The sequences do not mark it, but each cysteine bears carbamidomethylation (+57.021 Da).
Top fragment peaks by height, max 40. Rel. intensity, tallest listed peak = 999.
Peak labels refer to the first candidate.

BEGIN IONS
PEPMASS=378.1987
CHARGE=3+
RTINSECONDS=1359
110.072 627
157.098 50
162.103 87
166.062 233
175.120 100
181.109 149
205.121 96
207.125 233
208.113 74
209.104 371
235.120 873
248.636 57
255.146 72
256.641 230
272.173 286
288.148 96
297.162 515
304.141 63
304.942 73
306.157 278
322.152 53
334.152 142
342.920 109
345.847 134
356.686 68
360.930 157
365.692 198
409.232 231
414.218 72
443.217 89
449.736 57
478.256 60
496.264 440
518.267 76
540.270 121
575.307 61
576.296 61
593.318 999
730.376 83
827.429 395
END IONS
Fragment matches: 175.120: y1, 272.173: y2, 409.232: y3, 205.121: y3++, 496.264: y4, 248.636: y4++, 593.318: y5, 297.162: y5++, 730.376: y6, 365.692: y6++, 827.429: y7, 414.218: y7++, 449.736: y8++, 518.267: y9++, 345.847: y9+++, 235.120: b2, 306.157: b3, 540.270: b5, 255.146: y2-NH3, 478.256: y4-H2O, 575.307: y5-H2O, 576.296: y5-NH3, 356.686: y6-H2O++, 288.148: b3-H2O, 207.125: a2, 181.109: int. HA-CO, 209.104: int. HA, 304.141: int. HPS-H2O, 322.152: int. HPS, 443.217: int. HAPH, 110.072: imm H
Rank 1: PHAPHPSHPR
Posterior probability: 99%
Other possibilities: none found
Calculated mass: 1131.5686 Da | Share of listed intensity explained: 86% | Bonds covered: 9 of 9 | Protein: Stromal interaction molecule 2 (STIM2, Q9P246) | Location: 533-542 | Order not fixed by the main ion series: none

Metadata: Sample from Homo sapiens. Spectra were acquired by HCD fragmentation.